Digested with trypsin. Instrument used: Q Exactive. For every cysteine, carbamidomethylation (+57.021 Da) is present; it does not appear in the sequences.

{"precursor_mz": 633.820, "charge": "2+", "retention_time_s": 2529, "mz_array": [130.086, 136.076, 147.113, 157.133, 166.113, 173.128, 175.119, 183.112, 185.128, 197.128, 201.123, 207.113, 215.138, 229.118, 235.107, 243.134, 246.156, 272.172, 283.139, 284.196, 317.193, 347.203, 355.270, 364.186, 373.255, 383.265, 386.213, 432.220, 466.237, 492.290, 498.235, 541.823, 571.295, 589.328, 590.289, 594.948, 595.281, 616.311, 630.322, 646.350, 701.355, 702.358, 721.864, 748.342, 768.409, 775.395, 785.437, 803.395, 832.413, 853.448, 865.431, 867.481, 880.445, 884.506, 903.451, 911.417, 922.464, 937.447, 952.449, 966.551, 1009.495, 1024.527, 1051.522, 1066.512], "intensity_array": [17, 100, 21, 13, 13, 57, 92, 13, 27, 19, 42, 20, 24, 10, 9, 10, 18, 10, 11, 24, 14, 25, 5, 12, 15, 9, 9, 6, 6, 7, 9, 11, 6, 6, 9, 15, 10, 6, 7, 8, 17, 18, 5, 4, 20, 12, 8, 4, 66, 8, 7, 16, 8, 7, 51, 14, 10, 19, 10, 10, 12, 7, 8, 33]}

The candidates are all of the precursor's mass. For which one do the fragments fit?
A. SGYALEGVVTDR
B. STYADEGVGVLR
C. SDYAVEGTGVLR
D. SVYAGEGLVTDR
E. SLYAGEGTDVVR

SLYAGEGTDVVR, labeled E.

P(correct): 0.99
Interpreted peaks: 175.119 is y1 | 373.255 is y3 | 589.328 is y5 | 646.350 is y6 | 775.395 is y7 | 832.413 is y8 | 903.451 is y9 | 1066.512 is y10 | 201.123 is b2 | 364.186 is b3 | 183.112 is b2-H2O | 173.128 is a2 | 207.113 is YA-CO internal | 235.107 is YA internal | 136.076 is immonium Y